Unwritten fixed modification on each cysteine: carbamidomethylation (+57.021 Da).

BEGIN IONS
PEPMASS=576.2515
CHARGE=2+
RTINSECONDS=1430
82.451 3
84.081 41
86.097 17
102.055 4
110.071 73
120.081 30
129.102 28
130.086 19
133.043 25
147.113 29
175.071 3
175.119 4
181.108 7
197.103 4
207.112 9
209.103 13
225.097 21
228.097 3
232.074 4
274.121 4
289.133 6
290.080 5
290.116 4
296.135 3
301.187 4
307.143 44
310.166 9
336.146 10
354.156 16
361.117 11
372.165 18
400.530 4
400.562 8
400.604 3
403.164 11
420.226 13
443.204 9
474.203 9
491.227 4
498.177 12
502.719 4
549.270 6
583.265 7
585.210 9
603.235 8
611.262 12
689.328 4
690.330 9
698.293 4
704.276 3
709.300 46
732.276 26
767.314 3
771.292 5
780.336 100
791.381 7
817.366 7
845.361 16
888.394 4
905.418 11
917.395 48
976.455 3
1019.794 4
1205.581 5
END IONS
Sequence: FSHACELCK [0.99]
Mods: only the fixed ones; Elemental formula: C48H74N14O15S2; Calculated mass: 1150.4900 Da; Mass error: -1.3 ppm; Backbone bonds with an ion: 8 of 8; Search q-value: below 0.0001; Protein: Putative four and A half lim domains (A0A3Q0KNU4); Protein positions: 44-52; Measured neutral mass: 1150.488 Da; Order not fixed by the main ion series: none
Annotation: {"84.081": "immonium K-NH3", "86.097": "immonium L/I", "102.055": "immonium E", "110.071": "immonium H", "120.081": "immonium F", "129.102": "y1-H2O", "130.086": "y1-NH3", "133.043": "immonium C(cam)", "147.113": "y1", "181.108": "int. HA-CO", "197.103": "int. SH-CO", "207.112": "a2", "209.103": "int. HA", "225.097": "int. SH", "232.074": "int. AC", "274.121": "int. LC", "289.133": "y2-H2O", "290.080": "int. CE", "290.116": "y2-NH3", "296.135": "int. SHA", "307.143": "y2", "354.156": "b3-H2O", "361.117": "int. ACE", "372.165": "b3", "403.164": "int. CEL", "420.226": "y3", "443.204": "b4", "474.203": "int. ACEL", "498.177": "int. HACE", "502.719": "y8 2+", "549.270": "y4", "603.235": "b5", "709.300": "y5", "732.276": "b6", "780.336": "y6", "817.366": "a7", "845.361": "b7", "917.395": "y7"}

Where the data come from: The sample was sourced from Schistosoma mansoni. Cleavage enzyme: trypsin. The data come from Q Exactive HF.